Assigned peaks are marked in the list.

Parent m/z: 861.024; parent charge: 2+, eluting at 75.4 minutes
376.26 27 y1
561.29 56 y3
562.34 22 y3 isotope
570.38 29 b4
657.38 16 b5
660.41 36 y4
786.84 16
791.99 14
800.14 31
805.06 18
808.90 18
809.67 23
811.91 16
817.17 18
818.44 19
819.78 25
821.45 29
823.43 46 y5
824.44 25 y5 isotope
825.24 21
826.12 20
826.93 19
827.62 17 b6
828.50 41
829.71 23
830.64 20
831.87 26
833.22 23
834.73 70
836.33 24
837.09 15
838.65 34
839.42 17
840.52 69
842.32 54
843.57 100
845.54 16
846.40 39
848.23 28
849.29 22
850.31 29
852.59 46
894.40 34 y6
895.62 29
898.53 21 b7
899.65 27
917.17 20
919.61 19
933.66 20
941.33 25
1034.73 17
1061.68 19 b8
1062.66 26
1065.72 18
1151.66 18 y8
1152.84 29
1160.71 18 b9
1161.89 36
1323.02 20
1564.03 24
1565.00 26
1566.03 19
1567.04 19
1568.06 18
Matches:
1. (+229.16)-GLGLSK(+42.01)AYVGQK(+229.16)	firm, 99%
PTMs: a TMT 6/10/11-plex tag on the N-terminus, acetylation on K6 and a TMT 6/10/11-plex tag on K12
Calculated mass: 1720.0289 Da
Explained intensity: 22%
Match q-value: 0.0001
Precursor neutral mass: 1720.033 Da

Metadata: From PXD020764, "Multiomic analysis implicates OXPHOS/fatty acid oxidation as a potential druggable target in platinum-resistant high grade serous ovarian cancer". The sample comes from Homo sapiens. Sample conditions: material: cells; health: high grade serous ovarian cancer; extract: acetyl-lysine peptide enrichment (acetylome); multiplexed conditions: cell line pairs (platinum-sensitive and resistant), carboplatin 8 h, 24 h or vehicle, plus bridge channel. Digestion: trypsin. Spectra were acquired by CID fragmentation; the instrument was Orbitrap Fusion. The fragment scans are low resolution (about ±0.5 m/z).